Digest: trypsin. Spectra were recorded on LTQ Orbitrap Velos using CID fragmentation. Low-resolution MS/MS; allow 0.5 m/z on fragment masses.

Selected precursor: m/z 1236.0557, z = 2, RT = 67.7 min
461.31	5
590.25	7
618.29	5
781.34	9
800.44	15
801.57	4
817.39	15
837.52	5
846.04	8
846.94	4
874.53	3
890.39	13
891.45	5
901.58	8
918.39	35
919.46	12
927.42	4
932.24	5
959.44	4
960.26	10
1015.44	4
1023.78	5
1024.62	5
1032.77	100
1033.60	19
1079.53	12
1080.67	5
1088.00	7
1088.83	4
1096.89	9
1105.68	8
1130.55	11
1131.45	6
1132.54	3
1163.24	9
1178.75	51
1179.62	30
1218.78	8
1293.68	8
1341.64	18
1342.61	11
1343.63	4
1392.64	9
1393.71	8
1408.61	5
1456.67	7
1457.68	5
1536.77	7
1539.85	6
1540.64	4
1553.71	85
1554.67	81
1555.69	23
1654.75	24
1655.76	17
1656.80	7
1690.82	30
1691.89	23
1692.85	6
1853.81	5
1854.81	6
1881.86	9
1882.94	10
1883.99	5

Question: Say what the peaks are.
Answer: 461.31 y4 | 618.29 b5 | 781.34 b6 | 800.44 y7-NH3 | 801.57 y7-NH3 13C | 817.39 y7 | 846.04 y14^2 | 890.39 a7 | 918.39 b7 | 919.46 b7 13C | 927.42 y15^2 | 1015.44 b8 | 1032.77 y17^2 | 1079.53 y9 | 1080.67 y9 13C | 1088.00 y18-H2O^2 | 1105.68 b18^2 | 1130.55 b9 | 1131.45 b9 13C | 1163.24 b19^2 | 1178.75 y19^2 or y10 | 1293.68 b10 | 1341.64 y11 | 1342.61 y11 13C | 1392.64 b11 | 1393.71 b11 13C | 1456.67 y12 | 1457.68 y12 13C | 1536.77 y13-NH3 | 1539.85 b12 | 1553.71 y13 | 1554.67 y13 13C | 1654.75 b13 | 1655.76 b13 13C | 1690.82 y14 | 1691.89 y14 13C | 1881.86 b15 | 1882.94 b15 13C

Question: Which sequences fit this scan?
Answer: DYEPLYHPDYVFDQVEQADK [very strong, 99%]

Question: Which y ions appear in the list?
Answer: y4, y7, y9, y11, y12, y13, y14, y15 and y17.

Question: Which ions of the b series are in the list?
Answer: b5, b6, b7, b8, b9, b10, b11, b12, b13, b15, b18 and b19.